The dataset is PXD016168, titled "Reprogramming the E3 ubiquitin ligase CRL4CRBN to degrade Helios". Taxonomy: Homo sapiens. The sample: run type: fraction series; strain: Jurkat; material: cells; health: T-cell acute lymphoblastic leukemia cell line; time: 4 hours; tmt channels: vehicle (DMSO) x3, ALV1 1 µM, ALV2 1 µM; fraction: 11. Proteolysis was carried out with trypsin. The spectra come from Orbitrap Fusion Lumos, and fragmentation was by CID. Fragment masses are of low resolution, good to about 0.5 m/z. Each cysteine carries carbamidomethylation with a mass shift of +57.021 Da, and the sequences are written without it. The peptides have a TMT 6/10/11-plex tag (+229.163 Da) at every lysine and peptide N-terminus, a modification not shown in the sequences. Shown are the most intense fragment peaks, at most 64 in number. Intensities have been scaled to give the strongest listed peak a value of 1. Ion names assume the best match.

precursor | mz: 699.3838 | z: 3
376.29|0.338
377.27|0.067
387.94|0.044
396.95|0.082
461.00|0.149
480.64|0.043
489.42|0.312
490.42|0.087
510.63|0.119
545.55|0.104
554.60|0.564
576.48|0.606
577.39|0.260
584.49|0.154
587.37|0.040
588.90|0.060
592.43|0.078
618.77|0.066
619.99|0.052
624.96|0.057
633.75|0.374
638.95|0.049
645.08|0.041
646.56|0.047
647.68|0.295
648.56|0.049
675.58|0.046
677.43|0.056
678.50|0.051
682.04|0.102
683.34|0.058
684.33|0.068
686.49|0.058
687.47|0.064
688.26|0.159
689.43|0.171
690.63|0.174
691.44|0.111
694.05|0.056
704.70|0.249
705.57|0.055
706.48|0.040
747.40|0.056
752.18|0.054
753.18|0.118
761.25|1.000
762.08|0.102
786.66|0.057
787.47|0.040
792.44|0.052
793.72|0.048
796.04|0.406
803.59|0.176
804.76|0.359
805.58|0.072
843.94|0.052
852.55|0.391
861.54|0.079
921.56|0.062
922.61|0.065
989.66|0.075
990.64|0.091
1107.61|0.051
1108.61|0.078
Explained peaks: b10^2 (761.25), y3 (576.48), b7^2 (554.60), b11^2 (804.76), y1 (376.29), y2 (489.42), b8^2 (647.68), y3 isotope (577.39), b9^2 (704.70), y5 (803.59), y4 (689.43), y10^2 (753.18), b7-H2O^2 (545.55), y2 isotope (490.42), b5^2 (396.95), b3 (592.43), y6 (989.66), y1 isotope (377.27), b5 (792.44), b7 (1107.61)
Candidates, best first:
1. QD[Dehydrated]HLSWEWNLSIK | 80%